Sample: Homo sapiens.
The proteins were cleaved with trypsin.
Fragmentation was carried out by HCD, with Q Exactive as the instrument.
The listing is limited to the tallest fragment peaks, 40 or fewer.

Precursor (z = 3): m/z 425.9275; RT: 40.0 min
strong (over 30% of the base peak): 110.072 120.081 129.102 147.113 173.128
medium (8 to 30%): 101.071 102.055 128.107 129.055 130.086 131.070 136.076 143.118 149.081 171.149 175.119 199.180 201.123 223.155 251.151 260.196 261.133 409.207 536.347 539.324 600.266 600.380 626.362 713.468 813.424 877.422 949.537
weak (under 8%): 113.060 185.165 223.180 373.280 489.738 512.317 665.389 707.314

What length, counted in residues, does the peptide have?
The peptide is 11 residues long.

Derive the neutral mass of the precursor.
That works out to 1274.761 Da: (m/z − 1.00728) × 3.

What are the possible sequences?
VVKGQVEYLLK
Confidence: high

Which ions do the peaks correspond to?
mz,ion
147.113,y1
260.196,y2
373.280,y3
536.347,y4
665.389,y5
949.537,y8
539.324,y9^2
512.317,b5
129.102,y1-H2O
130.086,y1-NH3
171.149,a2
101.071,immonium Q
102.055,immonium E
136.076,immonium Y

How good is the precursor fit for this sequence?
+0.7 ppm, based on a calculated m/z of 425.9272.

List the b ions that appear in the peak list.
b5.

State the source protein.
Chromobox protein homolog 5 (CBX5, P45973), residues 30 to 40.

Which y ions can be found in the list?
y1, y2, y3, y4, y5, y8 and y9.